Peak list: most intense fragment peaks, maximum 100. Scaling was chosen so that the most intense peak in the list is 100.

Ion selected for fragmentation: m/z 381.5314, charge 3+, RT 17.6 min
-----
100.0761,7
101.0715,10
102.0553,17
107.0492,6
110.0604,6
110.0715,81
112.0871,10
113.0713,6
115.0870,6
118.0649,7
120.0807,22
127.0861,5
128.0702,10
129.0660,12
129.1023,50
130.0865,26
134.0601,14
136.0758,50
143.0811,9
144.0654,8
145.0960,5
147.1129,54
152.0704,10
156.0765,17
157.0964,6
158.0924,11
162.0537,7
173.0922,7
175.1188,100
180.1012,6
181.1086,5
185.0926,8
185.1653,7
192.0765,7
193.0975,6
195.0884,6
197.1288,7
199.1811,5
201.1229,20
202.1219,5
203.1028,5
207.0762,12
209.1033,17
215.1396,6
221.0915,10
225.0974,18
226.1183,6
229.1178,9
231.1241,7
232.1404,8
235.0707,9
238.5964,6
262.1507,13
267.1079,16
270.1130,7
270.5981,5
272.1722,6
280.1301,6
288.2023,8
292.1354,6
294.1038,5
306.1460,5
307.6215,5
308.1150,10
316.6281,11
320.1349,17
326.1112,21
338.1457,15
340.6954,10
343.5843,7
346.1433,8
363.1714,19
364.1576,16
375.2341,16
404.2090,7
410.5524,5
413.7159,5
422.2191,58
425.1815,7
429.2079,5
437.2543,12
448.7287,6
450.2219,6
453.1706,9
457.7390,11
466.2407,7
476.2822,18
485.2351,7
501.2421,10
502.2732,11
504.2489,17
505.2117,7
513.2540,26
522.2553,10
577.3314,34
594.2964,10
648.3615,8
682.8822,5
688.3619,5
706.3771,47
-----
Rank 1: VEAHETTLSR, high, 99%
Molecular formula: C47H79N15O18 | Precursor error: -0.3 ppm | Bonds covered: 9 of 9 | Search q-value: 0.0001 | Protein match: CBM20 domain-containing protein (Mp_7g15630, A0AAF6C015) | Position in protein: 1276-1285 | Observed mass: 1141.572 Da | Stretches of unproven order: none
Annotated peaks:
102.0553: immonium E
110.0715: immonium H
112.0871: immonium R-NH3
158.0924: y1-NH3
175.1188: y1
201.1229: a2
229.1178: b2
262.1507: y2
320.1349: internal EAH-H2O
338.1457: internal EAH
375.2341: y3
422.2191: y7(2+)
448.7287: y8-H2O(2+)
457.7390: y8(2+)
476.2822: y4
513.2540: y9-H2O(2+)
522.2553: y9(2+)
577.3314: y5
688.3619: y6-H2O
706.3771: y6

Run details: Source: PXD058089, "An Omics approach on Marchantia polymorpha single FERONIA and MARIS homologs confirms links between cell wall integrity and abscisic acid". The sample is from Marchantia polymorpha. Sample details: run type: fraction series; material: thallus with rhizoids; pooled conditions: Tak-1, Tak-2, Mpfer-1, Mpmri-1; extract: strong cation exchange fractionation; fraction: SCX fraction 8. Proteins were digested with trypsin. Fragmentation was carried out by HCD, with Q Exactive Plus as the instrument.